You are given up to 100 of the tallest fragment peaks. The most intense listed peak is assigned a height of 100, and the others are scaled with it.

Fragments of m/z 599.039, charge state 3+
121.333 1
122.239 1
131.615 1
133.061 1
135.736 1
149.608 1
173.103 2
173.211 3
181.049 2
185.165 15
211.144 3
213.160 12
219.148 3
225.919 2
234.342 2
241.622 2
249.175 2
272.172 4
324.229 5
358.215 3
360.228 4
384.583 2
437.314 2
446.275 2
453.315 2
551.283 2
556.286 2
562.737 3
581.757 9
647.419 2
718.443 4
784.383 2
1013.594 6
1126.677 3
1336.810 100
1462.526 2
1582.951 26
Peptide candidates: {"LVFVPLLLLC[Carbamidomethyl]NIKPR": "fairly high, 90%"}
Modified residues: carbamidomethylation on C10
Calculated mass: 1794.0954 Da
Backbone bonds with an ion: 6 of 14
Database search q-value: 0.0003
Organism: Homo sapiens
Order not shown by the fragments: L1-V2, P5-L6, L8-K13, P14-R15
Assignments: 1336.810: y11, 1582.951: y13, 185.165: a2, 213.160: b2, 1013.594: y8, 324.229: internal-PLL, 718.443: y12^2+, 272.172: y2, 360.228: b3, 1126.677: y9, 211.144: internal-PL, 437.314: internal-PLLL

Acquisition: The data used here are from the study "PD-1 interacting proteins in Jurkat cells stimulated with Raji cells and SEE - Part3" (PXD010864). Sample source (organism): Homo sapiens. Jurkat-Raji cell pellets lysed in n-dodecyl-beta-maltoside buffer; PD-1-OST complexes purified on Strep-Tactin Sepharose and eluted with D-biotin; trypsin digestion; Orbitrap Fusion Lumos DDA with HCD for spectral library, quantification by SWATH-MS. The sample: strain: Jurkat T cells with Raji B cells; material: cell lysate; extract: Strep-Tactin affinity purification of PD-1 complexes. Enzymatic digestion was performed using trypsin. The instrument used was Orbitrap Fusion Lumos. Fragment peaks have been charge-reduced to 1+ wherever their charge could be determined.